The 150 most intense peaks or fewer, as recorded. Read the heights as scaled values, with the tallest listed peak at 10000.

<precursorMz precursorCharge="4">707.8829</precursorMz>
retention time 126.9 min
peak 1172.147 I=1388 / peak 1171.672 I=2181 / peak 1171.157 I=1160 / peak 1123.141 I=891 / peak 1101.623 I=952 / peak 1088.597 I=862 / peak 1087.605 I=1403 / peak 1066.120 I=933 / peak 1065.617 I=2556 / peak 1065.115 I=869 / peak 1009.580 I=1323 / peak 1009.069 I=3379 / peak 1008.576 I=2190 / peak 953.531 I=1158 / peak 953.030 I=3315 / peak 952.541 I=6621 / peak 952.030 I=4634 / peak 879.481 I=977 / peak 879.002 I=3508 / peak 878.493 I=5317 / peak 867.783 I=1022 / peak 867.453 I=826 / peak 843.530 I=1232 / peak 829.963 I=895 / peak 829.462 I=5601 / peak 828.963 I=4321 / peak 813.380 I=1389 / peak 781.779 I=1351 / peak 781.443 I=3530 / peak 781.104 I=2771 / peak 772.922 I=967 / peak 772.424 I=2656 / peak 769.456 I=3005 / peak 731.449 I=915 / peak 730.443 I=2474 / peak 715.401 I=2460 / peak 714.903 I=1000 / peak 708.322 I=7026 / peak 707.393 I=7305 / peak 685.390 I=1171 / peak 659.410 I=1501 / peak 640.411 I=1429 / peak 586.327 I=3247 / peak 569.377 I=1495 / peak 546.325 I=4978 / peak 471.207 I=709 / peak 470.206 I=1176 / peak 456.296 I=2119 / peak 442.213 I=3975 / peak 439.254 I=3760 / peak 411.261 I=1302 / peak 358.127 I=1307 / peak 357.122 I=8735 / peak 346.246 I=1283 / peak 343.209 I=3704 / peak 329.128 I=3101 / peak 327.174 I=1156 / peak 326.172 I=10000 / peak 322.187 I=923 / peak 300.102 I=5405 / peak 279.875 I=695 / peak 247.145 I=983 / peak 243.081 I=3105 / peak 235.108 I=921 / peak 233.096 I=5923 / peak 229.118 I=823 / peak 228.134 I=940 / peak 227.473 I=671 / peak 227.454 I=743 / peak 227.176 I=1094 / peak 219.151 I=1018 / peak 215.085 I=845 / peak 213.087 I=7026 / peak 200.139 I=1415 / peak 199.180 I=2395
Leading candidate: EMGGLPDLLFVIDVNKEDLAIAEAKK
How sure: 99%
Modifications: none | Molecular formula: C127H210N30O40S | Theoretical neutral mass: 2827.5041 Da | Error: -0.6 ppm | Cleavages seen: 14 of 25 | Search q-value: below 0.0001 | Precursor neutral mass: 2827.502 Da | Residues whose order the peaks leave open: E1-L5, P6-D7, V14-K16, E17-D18, A22-E23, A24-K26
Annotated peaks: 346.246 -> y3 +AKK; 546.325 -> y5 +AE; 659.410 -> y6 +I; 730.443 -> y7 +A; 843.530 -> y8 +L; 1087.605 -> y10 +ED; 714.903 -> y13²⁺ +VNK; 772.424 -> y14²⁺ +D; 828.963 -> y15²⁺ +I; 878.493 -> y16²⁺ +V; 952.030 -> y17²⁺ +F; 1008.576 -> y18²⁺ +L; 1065.115 -> y19²⁺ +L; 1171.157 -> y21²⁺ +PD; 781.104 -> y21³⁺; 813.380 -> b8; 243.081 -> b2-H2O; 300.102 -> b3-H2O; 357.122 -> b4-H2O; 470.206 -> b5-H2O; 233.096 -> a2; 199.180 -> internal LL-CO; 200.139 -> internal AK; 213.087 -> internal PD; 219.151 -> internal FV-CO; 227.176 -> internal LL; 228.134 -> internal GGL; 229.118 -> internal DL; 247.145 -> internal FV; 326.172 -> internal LPD; 439.254 -> internal LPDL; 586.327 -> internal PDLLF; 685.390 -> internal PDLLFV; 327.174 -> internal LPD M+1; 358.127 -> b4-H2O M+1; 471.207 -> b5-H2O M+1; 731.449 -> y7 M+1; 772.922 -> y14²⁺ M+1; 781.443 -> y21³⁺ M+1; 781.779 -> y21³⁺ M+2; 829.462 -> y15²⁺ M+1; 829.963 -> y15²⁺ M+2; 879.002 -> y16²⁺ M+1; 1009.069 -> y18²⁺ M+1

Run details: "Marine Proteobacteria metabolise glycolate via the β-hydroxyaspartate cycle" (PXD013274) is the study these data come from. Organism: Paracoccus denitrificans PD1222. Sample conditions: strain: PD1222; material: cells; time: mid-exponential phase; extract: SDS lysate, tryptic peptides (SP3). Peptides were produced with trypsin as the protease. Instrument for these spectra: Q Exactive.